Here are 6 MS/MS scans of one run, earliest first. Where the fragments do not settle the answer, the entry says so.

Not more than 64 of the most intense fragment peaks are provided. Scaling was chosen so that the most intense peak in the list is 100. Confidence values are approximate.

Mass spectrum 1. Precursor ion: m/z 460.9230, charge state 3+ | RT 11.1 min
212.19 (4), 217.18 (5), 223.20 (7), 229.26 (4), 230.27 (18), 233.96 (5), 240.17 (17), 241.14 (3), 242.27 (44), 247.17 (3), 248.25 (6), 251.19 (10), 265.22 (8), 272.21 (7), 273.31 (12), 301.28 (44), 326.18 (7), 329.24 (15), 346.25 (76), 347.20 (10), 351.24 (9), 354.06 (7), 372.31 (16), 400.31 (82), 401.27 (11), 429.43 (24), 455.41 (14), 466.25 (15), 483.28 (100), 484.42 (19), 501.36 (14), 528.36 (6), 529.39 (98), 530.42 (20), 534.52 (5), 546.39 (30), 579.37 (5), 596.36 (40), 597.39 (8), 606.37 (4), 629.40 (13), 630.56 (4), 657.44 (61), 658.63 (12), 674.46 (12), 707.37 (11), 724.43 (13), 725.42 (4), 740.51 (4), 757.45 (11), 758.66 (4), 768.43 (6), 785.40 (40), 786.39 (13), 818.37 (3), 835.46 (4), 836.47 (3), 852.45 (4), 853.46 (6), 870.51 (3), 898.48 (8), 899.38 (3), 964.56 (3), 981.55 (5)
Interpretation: [TMT6plex]-AVEQQLHGNR
Estimated confidence: 99%
Calculated monoisotopic mass: 1379.7473 Da
Protein match: Protein mono-ADP-ribosyltransferase PARP4 (Parp4, E9PYK3)
Position in protein: 1303-1312
Peaks accounted for:
212.19 4 unknown
217.18 5 unknown
223.20 7 unknown
229.26 4 unknown
230.27 18 unknown
233.96 5 unknown
240.17 17 unknown
241.14 3 unknown
242.27 44 y6+++ or y4++
247.17 3 unknown
248.25 6 unknown
251.19 10 unknown
265.22 8 unknown
272.21 7 y2-NH3
273.31 12 a1
301.28 44 b1
326.18 7 unknown
329.24 15 y3-NH3 or b4++
346.25 76 y3
347.20 10 unknown
351.24 9 unknown
354.06 7 unknown
372.31 16 a2
400.31 82 b2
401.27 11 b2 isotope
429.43 24 unknown
455.41 14 unknown
466.25 15 y4-NH3
483.28 100 y4
484.42 19 y4 isotope
501.36 14 a3
528.36 6 unknown
529.39 98 b3
530.42 20 b3 isotope
534.52 5 unknown
546.39 30 unknown
579.37 5 y5-NH3
596.36 40 y5
597.39 8 y5 isotope
606.37 4 unknown
629.40 13 a4
630.56 4 unknown
657.44 61 b4
658.63 12 b4 isotope
674.46 12 unknown
707.37 11 y6-NH3
724.43 13 y6
725.42 4 y6 isotope
740.51 4 unknown
757.45 11 unknown
758.66 4 unknown
768.43 6 b5-NH3
785.40 40 b5
786.39 13 b5 isotope
818.37 3 unknown
835.46 4 y7-NH3
836.47 3 unknown
852.45 4 y7
853.46 6 unknown
870.51 3 unknown
898.48 8 b6
899.38 3 b6 isotope
964.56 3 unknown
981.55 5 y8

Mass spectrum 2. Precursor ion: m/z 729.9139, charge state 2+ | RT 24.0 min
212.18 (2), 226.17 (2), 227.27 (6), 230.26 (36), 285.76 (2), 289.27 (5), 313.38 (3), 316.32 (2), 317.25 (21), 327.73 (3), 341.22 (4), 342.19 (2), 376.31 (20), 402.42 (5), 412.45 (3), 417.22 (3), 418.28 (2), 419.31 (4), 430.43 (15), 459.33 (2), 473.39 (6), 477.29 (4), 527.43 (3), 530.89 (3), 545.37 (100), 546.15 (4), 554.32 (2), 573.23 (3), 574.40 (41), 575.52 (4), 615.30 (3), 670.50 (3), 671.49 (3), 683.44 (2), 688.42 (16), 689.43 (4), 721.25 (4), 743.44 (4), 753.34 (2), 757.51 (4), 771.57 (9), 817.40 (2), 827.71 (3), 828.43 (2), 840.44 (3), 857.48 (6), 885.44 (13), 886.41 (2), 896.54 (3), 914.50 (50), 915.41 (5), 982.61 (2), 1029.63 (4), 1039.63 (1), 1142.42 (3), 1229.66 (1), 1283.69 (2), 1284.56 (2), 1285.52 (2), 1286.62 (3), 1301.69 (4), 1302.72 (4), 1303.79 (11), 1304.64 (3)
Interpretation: [TMT6plex]-SLDEPQPSK[TMT6plex]
Estimated confidence: 65%
Other contenders: [TMT6plex]-SLDPEQPSK[TMT6plex] (35%)
Peaks accounted for, taking the likeliest candidate:
212.18 2 unknown
226.17 2 unknown
227.27 6 unknown
230.26 36 unknown
285.76 2 unknown
289.27 5 a1
313.38 3 unknown
316.32 2 unknown
317.25 21 b1
327.73 3 unknown
341.22 4 unknown
342.19 2 unknown
376.31 20 y1
402.42 5 a2
412.45 3 b2-H2O
417.22 3 unknown
418.28 2 unknown
419.31 4 unknown
430.43 15 b2
459.33 2 unknown
473.39 6 unknown
477.29 4 unknown
527.43 3 b3-H2O
530.89 3 unknown
545.37 100 b3
546.15 4 unknown
554.32 2 unknown
573.23 3 unknown
574.40 41 unknown
575.52 4 unknown
615.30 3 unknown
670.50 3 y4-H2O
671.49 3 y4-NH3
683.44 2 unknown
688.42 16 y4
689.43 4 y4 isotope
721.25 4 unknown
743.44 4 a5
753.34 2 unknown
757.51 4 unknown
771.57 9 b5
817.40 2 unknown
827.71 3 unknown
828.43 2 unknown
840.44 3 unknown
857.48 6 unknown
885.44 13 unknown
886.41 2 unknown
896.54 3 y6-H2O
914.50 50 y6
915.41 5 y6 isotope
982.61 2 unknown
1029.63 4 y7
1039.63 1 unknown
1142.42 3 unknown
1229.66 1 unknown
1283.69 2 unknown
1284.56 2 unknown
1285.52 2 unknown
1286.62 3 unknown
1301.69 4 unknown
1302.72 4 unknown
1303.79 11 unknown
1304.64 3 unknown

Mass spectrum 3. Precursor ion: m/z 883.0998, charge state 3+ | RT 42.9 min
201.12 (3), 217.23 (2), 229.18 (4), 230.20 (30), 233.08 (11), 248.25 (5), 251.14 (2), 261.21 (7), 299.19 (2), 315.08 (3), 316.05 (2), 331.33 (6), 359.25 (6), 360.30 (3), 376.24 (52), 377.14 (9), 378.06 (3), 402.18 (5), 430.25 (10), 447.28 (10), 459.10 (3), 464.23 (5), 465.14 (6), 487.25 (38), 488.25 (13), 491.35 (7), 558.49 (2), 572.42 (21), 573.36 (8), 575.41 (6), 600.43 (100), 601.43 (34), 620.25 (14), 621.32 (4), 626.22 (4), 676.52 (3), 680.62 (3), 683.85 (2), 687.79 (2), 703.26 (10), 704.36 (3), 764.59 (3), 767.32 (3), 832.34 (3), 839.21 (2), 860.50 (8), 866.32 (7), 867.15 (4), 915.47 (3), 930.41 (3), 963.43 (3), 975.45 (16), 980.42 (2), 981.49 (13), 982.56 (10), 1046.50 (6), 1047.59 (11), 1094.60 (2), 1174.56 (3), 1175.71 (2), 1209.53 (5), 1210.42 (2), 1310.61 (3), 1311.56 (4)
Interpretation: [TMT6plex]-EAGIPYDAQVTDIDYM[Oxidation]EDK[TMT6plex]
Estimated confidence: 99%
Calculated monoisotopic mass: 2646.2777 Da
Protein match: Sucrase-isomaltase, intestinal (Sis, F8VQM5)
Position in protein: 367-385
Peaks accounted for:
201.12 3 unknown
217.23 2 unknown
229.18 4 unknown
230.20 30 unknown
233.08 11 unknown
248.25 5 unknown
251.14 2 unknown
261.21 7 unknown
299.19 2 unknown
315.08 3 unknown
316.05 2 unknown
331.33 6 unknown
359.25 6 unknown
360.30 3 unknown
376.24 52 y1
377.14 9 y1 isotope
378.06 3 unknown
402.18 5 a2
430.25 10 b2
447.28 10 unknown
459.10 3 unknown
464.23 5 unknown
465.14 6 unknown
487.25 38 b3
488.25 13 b3 isotope
491.35 7 y2
558.49 2 unknown
572.42 21 a4
573.36 8 unknown
575.41 6 unknown
600.43 100 b4
601.43 34 b4 isotope
620.25 14 y3
621.32 4 y3 isotope
626.22 4 unknown
676.52 3 unknown
680.62 3 unknown
683.85 2 unknown
687.79 2 unknown
703.26 10 unknown
704.36 3 unknown
764.59 3 unknown
767.32 3 y4
832.34 3 unknown
839.21 2 unknown
860.50 8 b6
866.32 7 unknown
867.15 4 unknown
915.47 3 unknown
930.41 3 y5
963.43 3 unknown
975.45 16 b7
980.42 2 unknown
981.49 13 unknown
982.56 10 unknown
1046.50 6 b8
1047.59 11 unknown
1094.60 2 unknown
1174.56 3 b9
1175.71 2 b9 isotope
1209.53 5 unknown
1210.42 2 unknown
1310.61 3 unknown
1311.56 4 unknown

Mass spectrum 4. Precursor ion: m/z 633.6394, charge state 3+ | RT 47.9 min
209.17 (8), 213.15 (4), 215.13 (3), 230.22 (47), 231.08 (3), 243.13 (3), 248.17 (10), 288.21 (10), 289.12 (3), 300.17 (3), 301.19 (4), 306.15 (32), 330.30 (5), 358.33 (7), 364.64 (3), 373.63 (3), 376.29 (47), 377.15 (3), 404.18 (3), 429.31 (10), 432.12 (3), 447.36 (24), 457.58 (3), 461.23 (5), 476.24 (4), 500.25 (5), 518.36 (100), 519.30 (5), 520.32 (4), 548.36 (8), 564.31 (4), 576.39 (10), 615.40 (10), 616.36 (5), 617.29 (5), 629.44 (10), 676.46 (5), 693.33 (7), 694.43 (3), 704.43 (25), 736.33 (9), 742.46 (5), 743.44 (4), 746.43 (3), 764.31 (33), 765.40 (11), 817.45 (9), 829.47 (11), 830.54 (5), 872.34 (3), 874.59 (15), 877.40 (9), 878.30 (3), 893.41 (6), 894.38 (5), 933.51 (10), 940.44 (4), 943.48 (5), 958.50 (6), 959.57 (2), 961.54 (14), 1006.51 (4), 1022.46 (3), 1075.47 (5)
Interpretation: [TMT6plex]-AC[Carbamidomethyl]SSELESLEM[Oxidation]ELR
Estimated confidence: 99%
Calculated monoisotopic mass: 1897.8964 Da
Protein match: Gasdermin-D (Gsdmd, Q9D8T2)
Position in protein: 298-311
Peaks accounted for:
209.17 8 y3++
213.15 4 unknown
215.13 3 unknown
230.22 47 unknown
231.08 3 unknown
243.13 3 unknown
248.17 10 unknown
288.21 10 y2
289.12 3 unknown
300.17 3 unknown
301.19 4 b1
306.15 32 unknown
330.30 5 unknown
358.33 7 unknown
364.64 3 unknown
373.63 3 unknown
376.29 47 unknown
377.15 3 unknown
404.18 3 unknown
429.31 10 unknown
432.12 3 unknown
447.36 24 y7++
457.58 3 unknown
461.23 5 b2
476.24 4 unknown
500.25 5 unknown
518.36 100 unknown
519.30 5 unknown
520.32 4 unknown
548.36 8 b3
564.31 4 y4
576.39 10 unknown
615.40 10 unknown
616.36 5 unknown
617.29 5 unknown
629.44 10 unknown
676.46 5 y11++
693.33 7 y5
694.43 3 y5 isotope
704.43 25 unknown
736.33 9 a5
742.46 5 unknown
743.44 4 unknown
746.43 3 b5-H2O
764.31 33 b5
765.40 11 b5 isotope
817.45 9 unknown
829.47 11 unknown
830.54 5 unknown
872.34 3 unknown
874.59 15 unknown
877.40 9 b6
878.30 3 b6 isotope
893.41 6 y7
894.38 5 unknown
933.51 10 unknown
940.44 4 unknown
943.48 5 unknown
958.50 6 unknown
959.57 2 unknown
961.54 14 unknown
1006.51 4 b7
1022.46 3 y8
1075.47 5 b8-H2O

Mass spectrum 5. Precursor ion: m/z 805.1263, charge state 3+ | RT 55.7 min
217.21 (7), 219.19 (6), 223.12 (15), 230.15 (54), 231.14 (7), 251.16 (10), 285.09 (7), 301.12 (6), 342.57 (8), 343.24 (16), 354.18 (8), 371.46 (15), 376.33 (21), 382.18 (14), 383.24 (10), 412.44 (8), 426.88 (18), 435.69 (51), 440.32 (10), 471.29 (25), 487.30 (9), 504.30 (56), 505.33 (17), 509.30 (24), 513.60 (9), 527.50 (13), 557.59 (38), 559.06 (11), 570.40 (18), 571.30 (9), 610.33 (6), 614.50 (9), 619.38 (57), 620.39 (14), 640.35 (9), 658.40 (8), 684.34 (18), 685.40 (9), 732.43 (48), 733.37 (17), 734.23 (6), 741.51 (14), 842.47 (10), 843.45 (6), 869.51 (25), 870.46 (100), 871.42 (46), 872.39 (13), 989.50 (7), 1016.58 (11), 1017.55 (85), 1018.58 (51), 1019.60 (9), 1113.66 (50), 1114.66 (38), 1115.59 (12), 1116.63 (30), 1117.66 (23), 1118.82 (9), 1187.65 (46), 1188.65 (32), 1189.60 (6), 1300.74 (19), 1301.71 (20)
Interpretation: [TMT6plex]-LQVNGEFVALPFHLDQK[TMT6plex]
Estimated confidence: 99%
Calculated monoisotopic mass: 2412.3571 Da
Protein match: Mucin-2 (Fcgbp, E9Q9C6)
Position in protein: 1731-1747
Peaks accounted for:
217.21 7 unknown
219.19 6 unknown
223.12 15 unknown
230.15 54 unknown
231.14 7 unknown
251.16 10 unknown
285.09 7 unknown
301.12 6 unknown
342.57 8 unknown
343.24 16 b1
354.18 8 unknown
371.46 15 b5++
376.33 21 y1
382.18 14 unknown
383.24 10 unknown
412.44 8 unknown
426.88 18 unknown
435.69 51 b6++ or y5++
440.32 10 unknown
471.29 25 b2
487.30 9 y2-NH3
504.30 56 y2
505.33 17 y2 isotope
509.30 24 unknown
513.60 9 unknown
527.50 13 unknown
557.59 38 y7++
559.06 11 b8++
570.40 18 b3
571.30 9 b3 isotope
610.33 6 unknown
614.50 9 unknown
619.38 57 y3
620.39 14 y3 isotope
640.35 9 y9-H2O++
658.40 8 unknown
684.34 18 b4
685.40 9 b4 isotope
732.43 48 y4
733.37 17 y4 isotope
734.23 6 unknown
741.51 14 b5
842.47 10 a6
843.45 6 unknown
869.51 25 y5
870.46 100 b6
871.42 46 b6 isotope
872.39 13 unknown
989.50 7 a7
1016.58 11 y6
1017.55 85 b7
1018.58 51 b7 isotope
1019.60 9 unknown
1113.66 50 y7
1114.66 38 y7 isotope
1115.59 12 unknown
1116.63 30 b8
1117.66 23 b8 isotope
1118.82 9 unknown
1187.65 46 b9
1188.65 32 b9 isotope
1189.60 6 unknown
1300.74 19 b10
1301.71 20 unknown

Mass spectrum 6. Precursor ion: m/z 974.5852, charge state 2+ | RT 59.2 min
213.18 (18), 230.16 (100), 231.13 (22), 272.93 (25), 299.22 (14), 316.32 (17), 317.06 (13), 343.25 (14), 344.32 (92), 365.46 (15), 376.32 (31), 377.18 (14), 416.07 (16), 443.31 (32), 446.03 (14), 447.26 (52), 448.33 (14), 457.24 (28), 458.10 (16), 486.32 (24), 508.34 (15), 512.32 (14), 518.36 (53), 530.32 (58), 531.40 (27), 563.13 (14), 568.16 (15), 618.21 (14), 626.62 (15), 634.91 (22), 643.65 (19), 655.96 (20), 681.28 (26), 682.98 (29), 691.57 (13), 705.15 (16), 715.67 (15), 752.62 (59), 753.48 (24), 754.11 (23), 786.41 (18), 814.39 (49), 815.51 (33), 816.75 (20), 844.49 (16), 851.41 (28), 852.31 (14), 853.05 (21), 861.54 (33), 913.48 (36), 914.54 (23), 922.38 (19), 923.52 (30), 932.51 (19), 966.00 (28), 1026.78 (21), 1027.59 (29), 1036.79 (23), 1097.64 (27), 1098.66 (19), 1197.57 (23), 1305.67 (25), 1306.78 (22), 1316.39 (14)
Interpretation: [TMT6plex]-NVSLGNVLAVAYAAK[TMT6plex]
Estimated confidence: 99%
Calculated monoisotopic mass: 1947.1559 Da
Peaks accounted for:
213.18 18 unknown
230.16 100 unknown
231.13 22 unknown
272.93 25 unknown
299.22 14 unknown
316.32 17 a1
317.06 13 unknown
343.25 14 unknown
344.32 92 b1
365.46 15 unknown
376.32 31 y1
377.18 14 unknown
416.07 16 unknown
443.31 32 b2
446.03 14 unknown
447.26 52 y2
448.33 14 y2 isotope
457.24 28 unknown
458.10 16 unknown
486.32 24 unknown
508.34 15 unknown
512.32 14 b3-H2O
518.36 53 y3
530.32 58 b3
531.40 27 b3 isotope
563.13 14 unknown
568.16 15 y9++
618.21 14 unknown
626.62 15 unknown
634.91 22 unknown
643.65 19 unknown
655.96 20 unknown
681.28 26 y4
682.98 29 unknown
691.57 13 unknown
705.15 16 unknown
715.67 15 unknown
752.62 59 y5
753.48 24 y5 isotope
754.11 23 unknown
786.41 18 a6
814.39 49 b6
815.51 33 b6 isotope
816.75 20 unknown
844.49 16 unknown
851.41 28 y6
852.31 14 y6 isotope
853.05 21 unknown
861.54 33 unknown
913.48 36 b7
914.54 23 b7 isotope
922.38 19 y7
923.52 30 unknown
932.51 19 unknown
966.00 28 unknown
1026.78 21 b8
1027.59 29 unknown
1036.79 23 unknown
1097.64 27 b9
1098.66 19 b9 isotope
1197.57 23 unknown
1305.67 25 y11
1306.78 22 y11 isotope
1316.39 14 unknown

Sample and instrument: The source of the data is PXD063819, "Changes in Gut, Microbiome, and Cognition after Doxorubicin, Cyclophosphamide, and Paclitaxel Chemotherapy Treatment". Sample origin: Mus musculus. Mice were treated with chemotherapy (doxorubicin, cyclophosphamide and paclitaxel) to relate intestinal inflammation, gut microbiome changes and cognitive changes. Proteins were quantified in one TMT multiplex combining treated and control samples, split into basic-pH super-fractions. Digestion: trypsin. Instrument | Orbitrap Eclipse. Expect fragment mass errors of up to 0.5 m/z.